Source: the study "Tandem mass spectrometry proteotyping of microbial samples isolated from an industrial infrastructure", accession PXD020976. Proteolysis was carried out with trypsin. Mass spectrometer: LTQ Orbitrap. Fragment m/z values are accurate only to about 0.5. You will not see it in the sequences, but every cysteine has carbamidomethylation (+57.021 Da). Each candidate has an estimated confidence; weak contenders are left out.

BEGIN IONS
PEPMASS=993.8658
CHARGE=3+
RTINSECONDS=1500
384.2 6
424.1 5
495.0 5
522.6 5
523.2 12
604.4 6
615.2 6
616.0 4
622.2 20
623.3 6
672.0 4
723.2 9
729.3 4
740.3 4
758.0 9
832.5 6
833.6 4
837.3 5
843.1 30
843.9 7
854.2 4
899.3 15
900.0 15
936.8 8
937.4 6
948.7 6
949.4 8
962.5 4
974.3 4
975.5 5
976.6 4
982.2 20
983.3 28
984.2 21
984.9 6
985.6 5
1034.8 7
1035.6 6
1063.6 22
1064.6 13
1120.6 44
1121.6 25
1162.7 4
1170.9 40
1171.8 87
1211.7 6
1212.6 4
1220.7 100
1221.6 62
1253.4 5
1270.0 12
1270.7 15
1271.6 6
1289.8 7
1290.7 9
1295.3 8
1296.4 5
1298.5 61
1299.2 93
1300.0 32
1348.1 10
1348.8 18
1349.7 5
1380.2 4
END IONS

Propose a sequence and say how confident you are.
GNLVGVVTNGTAVLGLGDIGPEASKPVMEGK
Reliability: 0.99
Runners-up: none in contention

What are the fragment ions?
y13++ 672.0
y14++ 729.3
y15++ 758.0
y17++ 843.1
y22++ 1063.6
y23++ 1120.6
y24++ 1170.9
y25++ 1220.7
y26++ 1270.0
y27++ 1298.5
y28++ 1348.1
y29+++ 936.8
b4 384.2
b8 740.3
b5-NH3 424.1
b6-NH3 523.2
b7-NH3 622.2
y28+++ or y18++ 899.3
b7-NH3 13C 623.3

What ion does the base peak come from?
Identity of m/z 1220.7: y25++ - the last 25 residues (VTNGTAVLGLGDIGPEASKPVMEGK), charge 2+.

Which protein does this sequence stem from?
NADP-dependent malic enzyme (C0Q88_18860, A0A2N4TPJ4, Ralstonia pickettii), residues 85 to 115; number of other genes with the same peptide: 1.

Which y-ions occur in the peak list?
y13, y14, y15, y17, y22, y23, y24, y25, y26, y27, y28 and y29.